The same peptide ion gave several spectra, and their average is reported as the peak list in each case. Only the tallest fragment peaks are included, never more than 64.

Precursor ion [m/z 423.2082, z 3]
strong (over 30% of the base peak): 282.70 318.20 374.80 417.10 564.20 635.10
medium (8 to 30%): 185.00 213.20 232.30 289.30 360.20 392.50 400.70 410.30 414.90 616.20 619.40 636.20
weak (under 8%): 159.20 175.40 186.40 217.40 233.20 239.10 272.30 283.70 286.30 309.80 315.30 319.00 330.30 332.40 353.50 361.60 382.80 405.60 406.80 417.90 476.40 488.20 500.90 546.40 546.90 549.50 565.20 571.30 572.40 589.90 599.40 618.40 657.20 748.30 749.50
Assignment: ASDFVLAM[Oxidation]GQGR
Estimated probability: 99%
Calculated mass: 1266.6027 Da
Backbone bonds with an ion: 7 of 11
Source protein: Trigger factor (tig, P0A850)
Protein positions: 182-193
Residues the ladder does not order: A1-S2, D3-V5, G11-R12
Explained peaks:
mz,ion
159.20,b2
232.30,y2
282.70,y5^2
318.20,y6^2
360.20,y3
374.80,y7^2
417.10,y4
564.20,y5
565.20,y5+i
635.10,y6
636.20,y6+i
748.30,y7

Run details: Origin (species): Escherichia coli. Fragmentation was done with CID. Fragment masses are of low resolution, good to about 0.5 m/z.